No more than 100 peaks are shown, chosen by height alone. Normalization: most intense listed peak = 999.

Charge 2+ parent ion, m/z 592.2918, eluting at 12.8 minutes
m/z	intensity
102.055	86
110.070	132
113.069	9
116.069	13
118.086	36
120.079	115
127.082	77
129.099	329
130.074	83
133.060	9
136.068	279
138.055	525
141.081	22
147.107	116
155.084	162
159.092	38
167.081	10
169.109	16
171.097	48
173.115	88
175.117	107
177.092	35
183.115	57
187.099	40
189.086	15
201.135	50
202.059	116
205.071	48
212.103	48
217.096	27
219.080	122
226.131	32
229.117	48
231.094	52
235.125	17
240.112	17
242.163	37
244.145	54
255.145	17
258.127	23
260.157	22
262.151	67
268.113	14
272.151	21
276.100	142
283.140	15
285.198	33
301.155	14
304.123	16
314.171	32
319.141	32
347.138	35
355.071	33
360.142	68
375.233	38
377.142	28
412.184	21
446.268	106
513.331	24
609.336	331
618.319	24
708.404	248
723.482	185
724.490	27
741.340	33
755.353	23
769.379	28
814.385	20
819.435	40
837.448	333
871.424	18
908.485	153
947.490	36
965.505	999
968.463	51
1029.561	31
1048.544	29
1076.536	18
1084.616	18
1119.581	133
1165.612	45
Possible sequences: {"AM[Oxidation]GAEVYAISR": "99%"}
Mods: oxidation on M2 | Theoretical neutral mass: 1182.5703 Da | Mass error: -1.1 ppm | Share of listed intensity explained: 45% | Bonds covered: 9 of 10 | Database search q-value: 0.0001 | Measured neutral mass: 1182.569 Da | Residues the ladder does not order: A1-M2
Assigned peaks:
mz,ion
175.117,y1
262.151,y2
375.233,y3
446.268,y4
609.336,y5
708.404,y6
837.448,y7
908.485,y8
965.505,y9
219.080,b2
276.100,b3
347.138,b4
819.435,y7-H2O
947.490,y9-H2O
1048.544,y10-CH4SO
212.103,b3-CH4SO
283.140,b4-CH4SO
412.184,b5-CH4SO
319.141,a4
229.117,int EV
102.055,imm(E)

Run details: The digesting enzyme was trypsin.